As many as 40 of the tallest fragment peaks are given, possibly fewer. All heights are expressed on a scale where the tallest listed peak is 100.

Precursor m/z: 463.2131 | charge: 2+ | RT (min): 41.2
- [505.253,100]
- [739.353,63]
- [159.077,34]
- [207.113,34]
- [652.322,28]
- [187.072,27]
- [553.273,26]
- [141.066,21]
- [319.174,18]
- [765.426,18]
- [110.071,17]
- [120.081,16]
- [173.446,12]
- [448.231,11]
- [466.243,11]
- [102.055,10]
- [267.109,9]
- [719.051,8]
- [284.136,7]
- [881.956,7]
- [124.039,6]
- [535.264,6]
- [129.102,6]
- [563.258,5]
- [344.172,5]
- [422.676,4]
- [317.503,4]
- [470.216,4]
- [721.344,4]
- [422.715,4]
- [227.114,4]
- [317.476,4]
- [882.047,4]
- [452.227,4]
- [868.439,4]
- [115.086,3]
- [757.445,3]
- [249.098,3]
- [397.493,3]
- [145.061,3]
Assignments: 448.231 y(3) +SRW, 505.253 y(4) +G, 652.322 y(5) +F, 739.353 y(6) +S, 187.072 b(2) +GE, 344.172 y(2)-NH3, 721.344 y(6)-H2O, 159.077 a(2), 145.061 int. GS, 102.055 imm. E, 120.081 imm. F
Suggested sequence: GESFGSRW
Chance of being right: 99%
Modified residues: none; Molecular formula: C41H56N12O13; Calculated monoisotopic mass: 924.4090 Da; Error: +2.9 ppm; Matched intensity: 54%; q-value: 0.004; Protein: ADP-ribosylation factor GTPase-activating protein 2 (ARFGAP2, Q8N6H7); Position in protein: 366-373; Organism: Homo sapiens; Observed mass: 924.412 Da; Residues the ladder does not order: G1-E2, S6-W8

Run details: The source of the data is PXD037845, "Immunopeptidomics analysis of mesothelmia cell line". Species of origin: Homo sapiens. Prep note: protease digestion skipped. Mass spectrometer used: Orbitrap Fusion.